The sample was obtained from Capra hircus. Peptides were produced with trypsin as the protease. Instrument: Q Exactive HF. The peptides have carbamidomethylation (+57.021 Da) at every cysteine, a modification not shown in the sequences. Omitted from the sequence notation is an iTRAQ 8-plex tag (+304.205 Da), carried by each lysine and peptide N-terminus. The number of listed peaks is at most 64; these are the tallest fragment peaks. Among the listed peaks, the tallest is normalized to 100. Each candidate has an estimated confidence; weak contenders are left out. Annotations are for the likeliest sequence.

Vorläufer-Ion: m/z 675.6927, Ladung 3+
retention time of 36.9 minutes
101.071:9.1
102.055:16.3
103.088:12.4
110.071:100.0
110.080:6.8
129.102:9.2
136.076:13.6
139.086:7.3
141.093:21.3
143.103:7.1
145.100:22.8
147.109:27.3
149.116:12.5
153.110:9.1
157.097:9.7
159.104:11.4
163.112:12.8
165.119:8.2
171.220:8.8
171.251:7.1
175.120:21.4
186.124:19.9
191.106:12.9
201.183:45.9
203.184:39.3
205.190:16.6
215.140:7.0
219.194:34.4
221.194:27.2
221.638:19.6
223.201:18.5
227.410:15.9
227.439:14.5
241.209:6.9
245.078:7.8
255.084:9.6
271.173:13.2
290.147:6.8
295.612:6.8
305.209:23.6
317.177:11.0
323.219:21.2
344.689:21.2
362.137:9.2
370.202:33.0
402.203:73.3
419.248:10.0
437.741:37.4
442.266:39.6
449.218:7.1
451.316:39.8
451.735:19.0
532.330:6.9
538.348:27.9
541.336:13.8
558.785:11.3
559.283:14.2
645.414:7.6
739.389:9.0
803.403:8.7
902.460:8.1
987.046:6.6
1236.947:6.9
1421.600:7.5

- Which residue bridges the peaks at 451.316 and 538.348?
  The gap comes to 87.032. The residue that fits is serine (S), residue mass 87.032.

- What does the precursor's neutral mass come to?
  The calculation (m/z − 1.00728) × 3 returns 2024.056 Da.

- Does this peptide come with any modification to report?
  Yes (oxidation on M3).

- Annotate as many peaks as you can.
  451.316  y(1)
538.348  y(2)
442.266  b(1)
221.638  b(1)^2+
541.336  b(2)
271.173  b(2)^2+
344.689  b(3)^2+
803.403  b(4)
402.203  b(4)^2+
902.460  b(5)
451.735  b(5)^2+
558.785  b(7)^2+
362.137  int. VM(ox)D
102.055  immonium E
110.071  immonium H
305.209  intact tag
559.283  b(7)^2+ isotope

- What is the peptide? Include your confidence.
  HVM(ox)DVVDEELSK
Conf.: almost certain, 99%

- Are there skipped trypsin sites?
  None present.

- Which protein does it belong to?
  Lon protease homolog, mitochondrial (LONP1, A0A452DPV7), residues 434 to 445.